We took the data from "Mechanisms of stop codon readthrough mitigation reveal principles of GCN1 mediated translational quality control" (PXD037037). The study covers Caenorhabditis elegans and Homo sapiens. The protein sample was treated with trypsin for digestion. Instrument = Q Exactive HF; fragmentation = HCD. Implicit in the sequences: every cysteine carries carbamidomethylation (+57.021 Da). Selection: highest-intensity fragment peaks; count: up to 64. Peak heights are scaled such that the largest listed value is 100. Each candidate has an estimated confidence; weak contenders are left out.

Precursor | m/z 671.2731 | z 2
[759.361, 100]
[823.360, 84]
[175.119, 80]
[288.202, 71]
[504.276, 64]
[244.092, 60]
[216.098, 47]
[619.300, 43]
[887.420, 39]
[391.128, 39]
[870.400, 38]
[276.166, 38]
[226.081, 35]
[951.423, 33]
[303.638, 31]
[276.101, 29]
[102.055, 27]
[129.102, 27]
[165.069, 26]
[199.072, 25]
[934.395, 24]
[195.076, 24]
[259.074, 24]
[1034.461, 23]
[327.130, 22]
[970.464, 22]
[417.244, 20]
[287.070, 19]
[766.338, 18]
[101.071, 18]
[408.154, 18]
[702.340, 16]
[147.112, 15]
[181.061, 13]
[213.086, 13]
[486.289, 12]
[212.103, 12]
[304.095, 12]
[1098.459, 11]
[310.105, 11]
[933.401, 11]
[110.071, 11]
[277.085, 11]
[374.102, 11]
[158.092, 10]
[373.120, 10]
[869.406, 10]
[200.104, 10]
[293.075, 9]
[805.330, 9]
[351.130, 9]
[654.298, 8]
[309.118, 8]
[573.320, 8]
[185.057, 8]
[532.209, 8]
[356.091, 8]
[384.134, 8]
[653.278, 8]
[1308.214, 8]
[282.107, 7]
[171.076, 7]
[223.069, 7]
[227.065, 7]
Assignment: NEM[Oxidation]QGM[Oxidation]DSELR
Confidence in the match: 0.99
Calculated mass: 1340.5337 Da | Matched intensity: 66% | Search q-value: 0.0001 | From protein: Endoribonuclease Dicer (DICER1, Q9UPY3) | Protein positions: 1780-1790 | Species: Homo sapiens | Observed mass: 1340.532 Da | Residues whose order the peaks leave open: N1-E2
Annotation: 101.071 imm. Q, 102.055 imm. E, 158.092 y1-NH3, 175.119 y1, 216.098 a2, 226.081 b2-H2O, 227.065 b2-NH3, 244.092 b2, 259.074 int EM[Oxidation]-H2O, 276.101 int M[Oxidation]Q, 277.085 int EM[Oxidation], 288.202 y2, 327.130 b3-CH4SO, 373.120 b3-H2O, 374.102 b3-NH3, 391.128 b3, 417.244 y3, 504.276 y4, 619.300 y5, 702.340 y6-CH4SO, 759.361 y7-CH4SO, 766.338 y6, 823.360 y7, 887.420 y8-CH4SO, 933.401 y8-H2O, 934.395 y8-NH3, 951.423 y8, 1034.461 y9-CH4SO, 1098.459 y9